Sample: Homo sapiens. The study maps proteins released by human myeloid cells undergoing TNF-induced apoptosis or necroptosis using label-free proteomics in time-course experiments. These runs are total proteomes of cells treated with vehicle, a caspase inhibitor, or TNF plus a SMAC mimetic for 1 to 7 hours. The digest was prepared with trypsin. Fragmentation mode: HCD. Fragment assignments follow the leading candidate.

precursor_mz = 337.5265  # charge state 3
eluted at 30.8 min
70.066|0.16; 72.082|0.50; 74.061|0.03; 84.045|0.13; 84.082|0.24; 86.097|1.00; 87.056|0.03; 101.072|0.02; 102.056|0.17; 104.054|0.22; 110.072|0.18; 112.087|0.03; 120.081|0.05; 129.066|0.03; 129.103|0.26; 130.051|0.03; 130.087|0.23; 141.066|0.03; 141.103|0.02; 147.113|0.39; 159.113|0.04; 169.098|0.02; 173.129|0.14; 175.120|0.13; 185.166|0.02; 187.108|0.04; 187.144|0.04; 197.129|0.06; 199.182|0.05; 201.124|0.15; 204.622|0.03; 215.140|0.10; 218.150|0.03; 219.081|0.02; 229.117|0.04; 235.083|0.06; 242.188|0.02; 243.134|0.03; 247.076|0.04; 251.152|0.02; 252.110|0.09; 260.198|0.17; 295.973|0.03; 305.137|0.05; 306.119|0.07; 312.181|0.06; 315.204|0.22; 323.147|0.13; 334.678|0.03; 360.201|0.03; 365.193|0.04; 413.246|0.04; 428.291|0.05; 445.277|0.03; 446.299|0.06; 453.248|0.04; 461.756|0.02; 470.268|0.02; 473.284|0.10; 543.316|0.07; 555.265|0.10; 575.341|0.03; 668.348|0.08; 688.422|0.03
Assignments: 147.113 y1 +K, 74.061 y1^2, 260.198 y2 +I, 446.299 y4 +SV, 575.341 y5 +E, 688.422 y6 +I, 413.246 y7^2 +H, 470.268 y8^2 +N, 323.147 b3 +ANH, 129.103 y1-18, 130.087 y1-17, 242.188 y2-18, 428.291 y4-18, 215.140 y4-17^2, 461.756 y8-17^2, 305.137 b3-18, 306.119 b3-17, 159.113 int(SV-28), 169.098 int(SV-18), 187.108 int(SV), 243.134 int(IE), 251.152 int(HI), 252.110 int(NH), 365.193 int(NHI), 72.082 immonium V, 84.045 immonium E-18, 84.082 immonium K-17, 86.097 immonium L/I, 87.056 immonium N, 102.056 immonium E, 110.072 immonium H
Possible peptides: {"ANHIESVIK": 0.99}
Mods: none
Elemental formula: C44H75N13O14
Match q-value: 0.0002
Measured neutral mass: 1009.558 Da
Order taken from the database: S6-V7